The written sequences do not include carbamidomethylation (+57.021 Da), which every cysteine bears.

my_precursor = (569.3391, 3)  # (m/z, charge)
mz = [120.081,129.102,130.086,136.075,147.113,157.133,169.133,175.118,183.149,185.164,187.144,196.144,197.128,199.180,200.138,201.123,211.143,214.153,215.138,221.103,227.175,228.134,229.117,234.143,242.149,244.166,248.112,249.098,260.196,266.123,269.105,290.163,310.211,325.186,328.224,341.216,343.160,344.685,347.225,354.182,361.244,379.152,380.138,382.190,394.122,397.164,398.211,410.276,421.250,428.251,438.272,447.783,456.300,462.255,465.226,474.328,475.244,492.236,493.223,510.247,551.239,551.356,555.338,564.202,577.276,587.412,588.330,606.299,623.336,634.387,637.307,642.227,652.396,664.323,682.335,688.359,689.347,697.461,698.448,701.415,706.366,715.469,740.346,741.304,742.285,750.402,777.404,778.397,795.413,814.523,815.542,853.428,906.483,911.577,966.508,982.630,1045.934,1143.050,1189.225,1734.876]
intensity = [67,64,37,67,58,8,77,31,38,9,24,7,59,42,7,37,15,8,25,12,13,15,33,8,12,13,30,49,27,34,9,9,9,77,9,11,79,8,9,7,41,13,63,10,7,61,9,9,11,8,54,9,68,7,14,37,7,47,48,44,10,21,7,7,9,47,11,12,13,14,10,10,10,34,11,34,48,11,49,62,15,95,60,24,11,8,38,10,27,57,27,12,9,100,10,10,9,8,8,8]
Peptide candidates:
1. QHMLITAPVQILTLK, secure, 99%
PTMs: none; Elemental formula: C78H136N20O20S; Share of listed intensity explained: 61%; From protein: SEC63 (MEDL_59990, A0A8S3V030); Location: 671-685; Observed mass: 1704.995 Da; Residues whose order the peaks leave open: Q1-H2, P8-V9
Fragment matches: 147.113 y(1), 260.196 y(2), 361.244 y(3), 474.328 y(4), 587.412 y(5), 715.469 y(6), 911.577 y(8), 456.300 y(8)++, 982.630 y(9), 266.123 b(2), 397.164 b(3), 510.247 b(4), 623.336 b(5), 795.413 b(7), 398.211 b(7)++, 129.102 y(1)-H2O, 130.086 y(1)-NH3, 697.461 y(6)-H2O, 698.448 y(6)-NH3, 447.783 y(8)-NH3++, 248.112 b(2)-H2O, 249.098 b(2)-NH3, 379.152 b(3)-H2O, 380.138 b(3)-NH3, 492.236 b(4)-H2O, 493.223 b(4)-NH3, 606.299 b(5)-NH3, 706.366 b(6)-H2O, 354.182 b(6)-NH3++, 777.404 b(7)-H2O, 778.397 b(7)-NH3, 169.133 int PV-CO, 187.144 int IT-CO, 197.128 int PV, 199.180 int LI-CO, 200.138 int VQ-CO, 214.153 int QI-CO, 215.138 int IT, 227.175 int LI, 228.134 int VQ, 242.149 int QI, 269.105 int HM, 310.211 int LIT-H2O, 325.186 int PVQ, 328.224 int LIT, 341.216 int VQI, 382.190 int HML, 438.272 int PVQI, 551.356 int PVQIL

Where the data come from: Organism: Mytilus edulis. The sample: material: digestive gland mitochondria; extract: phosphoprotein enrichment; treatment: hypoxia-reoxygenation (10 min anoxia, 15 min reoxygenation). Cleaved with trypsin. Spectrometer: Q Exactive.